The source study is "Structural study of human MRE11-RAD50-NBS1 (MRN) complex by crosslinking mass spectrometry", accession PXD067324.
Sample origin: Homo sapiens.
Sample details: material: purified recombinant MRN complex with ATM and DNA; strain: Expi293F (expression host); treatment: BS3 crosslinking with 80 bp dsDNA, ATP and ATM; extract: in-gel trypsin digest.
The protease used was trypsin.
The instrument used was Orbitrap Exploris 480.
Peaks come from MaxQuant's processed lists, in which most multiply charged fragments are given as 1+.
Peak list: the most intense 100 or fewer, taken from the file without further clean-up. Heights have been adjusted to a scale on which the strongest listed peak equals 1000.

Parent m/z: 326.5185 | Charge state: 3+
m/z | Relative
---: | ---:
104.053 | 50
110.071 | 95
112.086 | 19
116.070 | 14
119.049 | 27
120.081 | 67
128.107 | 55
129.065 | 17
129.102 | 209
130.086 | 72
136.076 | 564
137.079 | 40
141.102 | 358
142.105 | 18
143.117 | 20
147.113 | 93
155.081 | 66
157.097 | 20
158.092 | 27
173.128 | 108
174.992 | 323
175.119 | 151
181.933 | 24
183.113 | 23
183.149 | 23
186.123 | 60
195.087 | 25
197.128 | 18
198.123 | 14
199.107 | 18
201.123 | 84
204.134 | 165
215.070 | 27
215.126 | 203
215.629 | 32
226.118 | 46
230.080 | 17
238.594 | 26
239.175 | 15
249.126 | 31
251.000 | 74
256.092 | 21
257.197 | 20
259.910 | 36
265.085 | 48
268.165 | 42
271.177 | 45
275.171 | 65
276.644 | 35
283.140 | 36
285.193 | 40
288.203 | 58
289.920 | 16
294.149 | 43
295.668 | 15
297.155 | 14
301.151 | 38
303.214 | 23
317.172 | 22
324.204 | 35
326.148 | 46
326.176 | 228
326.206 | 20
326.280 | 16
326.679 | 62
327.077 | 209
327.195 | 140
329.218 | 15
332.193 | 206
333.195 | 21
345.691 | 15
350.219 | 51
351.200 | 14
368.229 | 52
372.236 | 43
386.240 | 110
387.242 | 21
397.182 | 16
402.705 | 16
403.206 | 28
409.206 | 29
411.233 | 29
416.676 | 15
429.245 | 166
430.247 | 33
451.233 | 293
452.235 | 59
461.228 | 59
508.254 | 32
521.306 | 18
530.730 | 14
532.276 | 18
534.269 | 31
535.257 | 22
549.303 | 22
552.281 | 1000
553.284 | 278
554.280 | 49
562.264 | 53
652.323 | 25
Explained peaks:
136.08: imm(Y)
129.10: y1-H2O
332.19: y4
215.13: y5²⁺
429.25: y5
204.13: y2
386.24: b3
147.11: y1
130.09: y1-NH3
275.17: y3
186.12: y2-H2O
368.23: b3-H2O
226.12: internal PGA
268.17: b2-NH3
137.08: imm(Y) iso1
285.19: b2
283.14: internal PGAG
430.25: y5 iso1
215.63: y5²⁺ iso1
549.30: b4
333.20: y4 iso1
387.24: b3 iso1
257.20: a2
521.31: a4
532.28: b4-NH3
Call: K(cam)VTYPGAGK
Confidence: likely
Next best: (cam)-KVTYPGAGK - unlikely
Localization is not certain.
Taxon: Homo sapiens | Measured neutral mass: 976.534 Da